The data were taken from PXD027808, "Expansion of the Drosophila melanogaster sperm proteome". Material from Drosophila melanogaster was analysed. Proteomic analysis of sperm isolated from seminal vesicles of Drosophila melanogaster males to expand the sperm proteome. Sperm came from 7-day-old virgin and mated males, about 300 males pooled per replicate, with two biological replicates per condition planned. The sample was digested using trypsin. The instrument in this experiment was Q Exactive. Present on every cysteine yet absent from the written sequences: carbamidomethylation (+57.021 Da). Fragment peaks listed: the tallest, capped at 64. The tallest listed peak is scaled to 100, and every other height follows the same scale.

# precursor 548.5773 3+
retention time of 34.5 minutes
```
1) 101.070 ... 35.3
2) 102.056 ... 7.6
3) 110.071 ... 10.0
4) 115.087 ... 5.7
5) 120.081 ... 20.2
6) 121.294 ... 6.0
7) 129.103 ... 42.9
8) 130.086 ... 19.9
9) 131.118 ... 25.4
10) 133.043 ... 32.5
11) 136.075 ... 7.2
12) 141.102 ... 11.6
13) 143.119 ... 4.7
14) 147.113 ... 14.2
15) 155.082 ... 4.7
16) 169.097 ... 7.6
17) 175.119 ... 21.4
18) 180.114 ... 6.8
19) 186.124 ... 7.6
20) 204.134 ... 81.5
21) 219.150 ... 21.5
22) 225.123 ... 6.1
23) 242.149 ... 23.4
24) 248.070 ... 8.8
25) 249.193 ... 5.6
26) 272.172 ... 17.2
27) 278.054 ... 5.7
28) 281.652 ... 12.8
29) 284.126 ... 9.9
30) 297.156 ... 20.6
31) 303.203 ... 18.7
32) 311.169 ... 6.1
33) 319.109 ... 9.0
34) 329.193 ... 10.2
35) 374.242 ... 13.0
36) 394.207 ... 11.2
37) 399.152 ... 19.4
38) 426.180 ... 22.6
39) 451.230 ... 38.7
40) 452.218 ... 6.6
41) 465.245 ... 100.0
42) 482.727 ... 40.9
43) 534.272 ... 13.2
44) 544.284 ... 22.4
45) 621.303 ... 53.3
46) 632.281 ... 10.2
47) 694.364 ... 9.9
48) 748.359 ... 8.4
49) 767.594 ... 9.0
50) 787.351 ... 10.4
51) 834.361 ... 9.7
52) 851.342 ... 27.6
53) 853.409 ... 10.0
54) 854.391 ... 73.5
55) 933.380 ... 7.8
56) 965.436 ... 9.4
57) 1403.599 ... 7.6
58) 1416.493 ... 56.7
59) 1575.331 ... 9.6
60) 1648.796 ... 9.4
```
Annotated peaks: 101.070 [imm. Q], 129.103 [y1-H2O], 130.086 [y1-NH3], 133.043 [imm. C(cam)], 141.102 [a2], 147.113 [y1], 169.097 [b2], 186.124 [y2-H2O], 204.134 [y2], 284.126 [internal-PAD], 297.156 [b3], 303.203 [y3], 319.109 [internal-SCA], 374.242 [y4], 394.207 [b4], 399.152 [internal-PADD], 452.218 [internal-PAPAD], 465.245 [b5], 534.272 [y5], 544.284 [b6-H2O], 621.303 [y6], 748.359 [b8]
Peptide matches:
* APQPAPADDCSCAVGK | secure
Modifications: only the fixed ones | Mass error: +1.3 ppm | Bond coverage: 11 of 15 | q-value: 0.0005 | Residues the ladder does not order: A1-P2, P6-D8, D9-C10